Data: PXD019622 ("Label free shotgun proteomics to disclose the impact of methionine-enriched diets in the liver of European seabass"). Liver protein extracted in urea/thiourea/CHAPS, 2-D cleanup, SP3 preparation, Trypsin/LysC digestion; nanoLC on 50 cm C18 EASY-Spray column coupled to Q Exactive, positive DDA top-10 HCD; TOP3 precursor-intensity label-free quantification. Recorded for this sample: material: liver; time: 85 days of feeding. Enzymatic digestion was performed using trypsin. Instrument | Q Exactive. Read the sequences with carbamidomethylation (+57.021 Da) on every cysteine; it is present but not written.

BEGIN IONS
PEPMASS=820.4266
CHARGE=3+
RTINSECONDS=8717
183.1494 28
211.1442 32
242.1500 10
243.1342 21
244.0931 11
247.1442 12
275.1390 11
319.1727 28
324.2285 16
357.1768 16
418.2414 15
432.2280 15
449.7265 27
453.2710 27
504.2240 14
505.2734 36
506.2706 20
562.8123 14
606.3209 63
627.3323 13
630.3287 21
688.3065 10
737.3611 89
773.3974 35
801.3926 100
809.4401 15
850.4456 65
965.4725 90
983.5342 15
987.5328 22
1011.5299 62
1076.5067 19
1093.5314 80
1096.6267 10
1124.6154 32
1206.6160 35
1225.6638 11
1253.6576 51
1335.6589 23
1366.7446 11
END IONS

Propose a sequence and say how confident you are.
TMRDPSLPLLELQDIMTSVSGR
Match confidence: secure, 99%
Close rivals: none found

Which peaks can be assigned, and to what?
ion	m/z
internal-LP-CO	183.1494
internal-LP	211.1442
internal-LQ	242.1500
internal-LE	243.1342
internal-QD	244.0931
y3	319.1727
internal-LPL	324.2285
internal-LQD	357.1768
y4	418.2414
b8++	449.7265
internal-PLLE	453.2710
b4	504.2240
y5	505.2734
b9++	506.2706
b10++	562.8123
y6	606.3209
b11++	627.3323
b6	688.3065
y7	737.3611
a7	773.3974
b7	801.3926
y8	850.4456
y9	965.4725
a9	983.5342
b9	1011.5299
y10-NH3	1076.5067
y10	1093.5314
a10	1096.6267
b10	1124.6154
y11	1206.6160
a11	1225.6638
b11	1253.6576
y12	1335.6589
b12	1366.7446

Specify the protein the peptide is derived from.
acetyl-CoA carboxylase (acaca, A0A8C4HG19), residues 926 to 947.

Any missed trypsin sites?
1 missed, following R3.

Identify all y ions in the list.
y3, y4, y5, y6, y7, y8, y9, y10, y11 and y12.